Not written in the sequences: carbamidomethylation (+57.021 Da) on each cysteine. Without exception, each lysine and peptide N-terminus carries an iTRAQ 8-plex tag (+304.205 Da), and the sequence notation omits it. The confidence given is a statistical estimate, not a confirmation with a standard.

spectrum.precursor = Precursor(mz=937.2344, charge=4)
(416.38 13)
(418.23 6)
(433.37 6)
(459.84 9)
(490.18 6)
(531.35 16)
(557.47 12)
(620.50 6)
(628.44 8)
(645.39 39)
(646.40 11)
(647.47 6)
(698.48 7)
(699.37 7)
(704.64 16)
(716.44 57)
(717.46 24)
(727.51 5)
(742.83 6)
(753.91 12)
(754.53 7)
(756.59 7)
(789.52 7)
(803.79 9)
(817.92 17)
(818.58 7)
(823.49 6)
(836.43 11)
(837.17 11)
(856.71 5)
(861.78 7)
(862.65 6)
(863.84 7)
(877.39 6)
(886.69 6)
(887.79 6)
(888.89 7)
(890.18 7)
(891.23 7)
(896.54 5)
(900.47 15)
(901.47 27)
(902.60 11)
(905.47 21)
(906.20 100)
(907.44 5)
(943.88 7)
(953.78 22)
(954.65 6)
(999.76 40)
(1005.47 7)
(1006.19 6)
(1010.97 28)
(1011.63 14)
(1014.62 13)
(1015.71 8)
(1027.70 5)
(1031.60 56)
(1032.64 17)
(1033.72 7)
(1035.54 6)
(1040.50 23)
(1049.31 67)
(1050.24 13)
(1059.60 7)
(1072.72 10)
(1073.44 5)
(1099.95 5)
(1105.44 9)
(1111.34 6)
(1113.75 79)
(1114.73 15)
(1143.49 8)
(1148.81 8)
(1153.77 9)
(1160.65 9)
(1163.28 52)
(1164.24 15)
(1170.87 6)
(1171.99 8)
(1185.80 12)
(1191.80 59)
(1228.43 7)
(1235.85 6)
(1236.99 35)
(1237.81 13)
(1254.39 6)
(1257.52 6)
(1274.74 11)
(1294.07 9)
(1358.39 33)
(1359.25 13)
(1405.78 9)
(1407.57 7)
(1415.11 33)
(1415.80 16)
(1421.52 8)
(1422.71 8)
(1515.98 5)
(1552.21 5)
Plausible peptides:
#1 VNTLNKEVQSEFVEVM[+15.9949]NEIW[+15.9949]ANDQIR - 0.75
Precursor neutral mass: 3744.908 Da
Peak assignments: y3 +QIR at 416.38; y4 +D at 531.35; y5 +N at 645.39; y6 +A at 716.44; y7^2 +W[+15.9949] at 459.84; y8 +I at 1031.60; y9 +E at 1160.65; y10 +N at 1274.74; y11 +M[+15.9949] at 1421.52; b7^2 at 704.64; b8^2 +V at 753.91; b12^2 at 999.76; b13^2 +V at 1049.31; b14^2 +E at 1113.75; b15^2 +V at 1163.28; b16^2 +M[+15.9949] at 1236.99; b17^2 +N at 1294.07; b18^2 +E at 1358.39; b19^2 +I at 1415.11; b20^2 +W[+15.9949] at 1515.98; y5-17 at 628.44; y6-18 at 698.48; y6-17 at 699.37; y7-18 at 900.47; y7-17 at 901.47; y8-17 at 1014.62; b19-18^2 at 1405.78; y5 M+1 at 646.40; y6 M+1 at 717.46; y7-17 M+1 at 902.60; y8-17 M+1 at 1015.71; y8 M+1 at 1032.64; y11 M+1 at 1422.71

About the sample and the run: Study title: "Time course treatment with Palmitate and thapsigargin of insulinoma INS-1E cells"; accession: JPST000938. Sample organism: Rattus rattus. Digested with trypsin. Fragment spectra were generated by CID and measured on LTQ Orbitrap Velos. Fragments were measured at unit resolution, so match them within 0.5 m/z.